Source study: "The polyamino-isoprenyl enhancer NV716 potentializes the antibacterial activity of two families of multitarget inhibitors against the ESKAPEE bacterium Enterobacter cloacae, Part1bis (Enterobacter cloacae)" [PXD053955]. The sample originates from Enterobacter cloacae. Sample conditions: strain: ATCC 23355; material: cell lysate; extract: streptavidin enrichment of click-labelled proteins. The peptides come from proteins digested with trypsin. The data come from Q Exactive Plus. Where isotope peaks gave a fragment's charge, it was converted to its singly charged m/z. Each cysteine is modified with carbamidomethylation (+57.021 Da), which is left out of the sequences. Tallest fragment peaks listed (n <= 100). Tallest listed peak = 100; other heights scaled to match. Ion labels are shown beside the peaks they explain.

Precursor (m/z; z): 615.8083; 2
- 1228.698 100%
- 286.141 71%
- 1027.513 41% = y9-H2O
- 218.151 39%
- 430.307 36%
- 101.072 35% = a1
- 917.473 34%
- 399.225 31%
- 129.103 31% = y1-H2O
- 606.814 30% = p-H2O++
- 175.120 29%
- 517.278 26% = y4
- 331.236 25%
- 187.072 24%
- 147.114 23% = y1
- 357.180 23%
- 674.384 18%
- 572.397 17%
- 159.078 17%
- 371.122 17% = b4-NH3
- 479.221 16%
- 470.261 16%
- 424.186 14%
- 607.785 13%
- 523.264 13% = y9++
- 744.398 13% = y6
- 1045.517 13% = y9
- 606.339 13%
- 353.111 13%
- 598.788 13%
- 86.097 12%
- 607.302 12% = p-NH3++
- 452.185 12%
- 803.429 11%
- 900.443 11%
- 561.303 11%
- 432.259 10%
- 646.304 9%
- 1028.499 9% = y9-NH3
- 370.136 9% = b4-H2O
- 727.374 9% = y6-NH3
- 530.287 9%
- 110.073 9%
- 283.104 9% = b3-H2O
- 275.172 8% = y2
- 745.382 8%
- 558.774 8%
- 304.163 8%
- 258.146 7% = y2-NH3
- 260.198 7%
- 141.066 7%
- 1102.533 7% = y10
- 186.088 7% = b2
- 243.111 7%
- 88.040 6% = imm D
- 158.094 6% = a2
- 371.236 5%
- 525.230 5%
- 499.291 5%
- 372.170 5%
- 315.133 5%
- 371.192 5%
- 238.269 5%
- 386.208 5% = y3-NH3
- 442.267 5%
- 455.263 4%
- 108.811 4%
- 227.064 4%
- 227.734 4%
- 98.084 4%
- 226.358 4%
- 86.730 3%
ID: QGDSVQVNQQK (99%)
Modified residues: none
Formula: C49H83N17O20
Precursor mass error: +1.6 ppm
Intensity explained: 30%
Cleavages seen: 6 of 10
Source protein: Formate-dependent uric acid utilization protein AegA (aegA, A0A7H8UFA5)
Residues: 76-86
Taxon: Enterobacter cloacae
Measured neutral mass: 1229.602 Da